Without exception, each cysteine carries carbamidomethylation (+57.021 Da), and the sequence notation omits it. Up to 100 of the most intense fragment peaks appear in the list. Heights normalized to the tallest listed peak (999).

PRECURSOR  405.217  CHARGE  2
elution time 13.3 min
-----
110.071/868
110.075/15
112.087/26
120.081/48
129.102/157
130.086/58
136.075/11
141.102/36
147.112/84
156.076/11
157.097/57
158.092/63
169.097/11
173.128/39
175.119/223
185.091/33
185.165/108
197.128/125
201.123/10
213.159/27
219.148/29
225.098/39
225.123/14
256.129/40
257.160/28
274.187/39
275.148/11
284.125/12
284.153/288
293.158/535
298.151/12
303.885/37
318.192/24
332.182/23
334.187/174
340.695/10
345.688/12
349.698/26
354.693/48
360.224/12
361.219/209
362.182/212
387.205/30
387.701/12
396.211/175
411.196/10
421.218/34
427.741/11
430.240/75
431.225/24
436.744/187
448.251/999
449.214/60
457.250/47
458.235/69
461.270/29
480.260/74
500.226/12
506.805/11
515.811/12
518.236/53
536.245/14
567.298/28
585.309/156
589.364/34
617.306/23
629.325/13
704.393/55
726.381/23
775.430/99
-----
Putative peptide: [-17.0265]-QLHSSVR, confident, 99%
Theoretical neutral mass: 808.4192 Da; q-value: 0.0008; Precursor neutral mass: 808.419 Da; Residues the ladder does not order: none
Marked peaks:
m/z 448.251: y4
m/z 110.071: imm. H
m/z 293.158: y5++
m/z 284.153: y5-H2O++
m/z 175.119: y1
m/z 362.182: b3
m/z 361.219: y3
m/z 396.211: p-H2O++
m/z 334.187: a3
m/z 585.309: y5
m/z 197.128: a2
m/z 430.240: y4-H2O
m/z 158.092: y1-NH3
m/z 449.214: b4
m/z 518.236: b5-H2O
m/z 225.098: internal HS
m/z 274.187: y2
m/z 421.218: a4
m/z 257.160: y2-NH3
m/z 567.298: y5-H2O
m/z 349.698: y6++
m/z 112.087: imm. R-NH3
m/z 431.225: y4-NH3
m/z 617.306: b6-H2O
m/z 225.123: b2
m/z 536.245: b5
m/z 411.196: internal HSSV
m/z 340.695: y6-H2O++

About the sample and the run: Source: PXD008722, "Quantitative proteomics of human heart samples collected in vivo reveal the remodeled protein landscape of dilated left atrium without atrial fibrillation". The sample was sourced from Homo sapiens. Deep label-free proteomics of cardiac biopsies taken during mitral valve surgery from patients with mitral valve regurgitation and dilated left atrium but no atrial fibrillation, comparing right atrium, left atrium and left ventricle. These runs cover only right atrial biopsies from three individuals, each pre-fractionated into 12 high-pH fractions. Peptides were generated by digestion with trypsin. Setup: Q Exactive, HCD.